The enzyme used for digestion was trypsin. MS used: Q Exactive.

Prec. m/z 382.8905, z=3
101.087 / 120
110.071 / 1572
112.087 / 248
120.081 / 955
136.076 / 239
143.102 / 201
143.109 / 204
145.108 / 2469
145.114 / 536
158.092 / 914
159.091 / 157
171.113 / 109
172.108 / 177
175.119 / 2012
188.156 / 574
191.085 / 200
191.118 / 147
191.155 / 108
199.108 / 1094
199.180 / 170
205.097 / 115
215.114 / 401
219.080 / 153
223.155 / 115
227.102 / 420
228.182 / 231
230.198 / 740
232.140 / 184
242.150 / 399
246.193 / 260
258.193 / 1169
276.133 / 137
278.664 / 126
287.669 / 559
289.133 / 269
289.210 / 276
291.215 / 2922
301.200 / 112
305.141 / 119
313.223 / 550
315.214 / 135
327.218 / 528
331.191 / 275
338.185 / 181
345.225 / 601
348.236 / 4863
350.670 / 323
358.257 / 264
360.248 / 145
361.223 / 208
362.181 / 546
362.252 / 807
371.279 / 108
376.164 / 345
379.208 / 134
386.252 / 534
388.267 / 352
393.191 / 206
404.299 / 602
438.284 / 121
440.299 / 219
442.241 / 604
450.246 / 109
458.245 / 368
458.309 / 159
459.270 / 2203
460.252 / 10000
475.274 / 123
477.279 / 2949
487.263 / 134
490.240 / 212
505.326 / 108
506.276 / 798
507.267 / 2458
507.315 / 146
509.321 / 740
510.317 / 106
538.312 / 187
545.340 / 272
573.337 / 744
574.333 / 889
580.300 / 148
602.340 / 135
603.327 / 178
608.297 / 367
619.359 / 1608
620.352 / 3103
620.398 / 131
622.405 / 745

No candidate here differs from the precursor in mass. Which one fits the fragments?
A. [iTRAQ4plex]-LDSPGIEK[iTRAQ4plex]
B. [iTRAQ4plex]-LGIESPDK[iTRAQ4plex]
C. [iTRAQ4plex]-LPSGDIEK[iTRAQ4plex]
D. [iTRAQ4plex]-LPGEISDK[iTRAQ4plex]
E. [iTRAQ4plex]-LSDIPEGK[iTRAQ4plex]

Best fit: E
Matches among the b and y ions: 3 for A, 3 for B, 2 for C, 2 for D and 9 for E.

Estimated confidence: very strong, 99%
Peaks accounted for:
| m/z | ion |
|---|---|
| 291.215 | y1+ |
| 348.236 | y2+ |
| 477.279 | y3+ |
| 574.333 | y4+ |
| 287.669 | y4++ |
| 258.193 | b1+ |
| 345.225 | b2+ |
| 460.252 | b3+ |
| 573.337 | b4+ |
| 459.270 | y3-H2O+ |
| 278.664 | y4-H2O++ |
| 327.218 | b2-H2O+ |
| 442.241 | b3-H2O+ |
| 230.198 | a1+ |
| 545.340 | a4+ |
| 199.108 | internal-PE-CO |
| 227.102 | internal-PE |
| 145.108 | cleaved tag |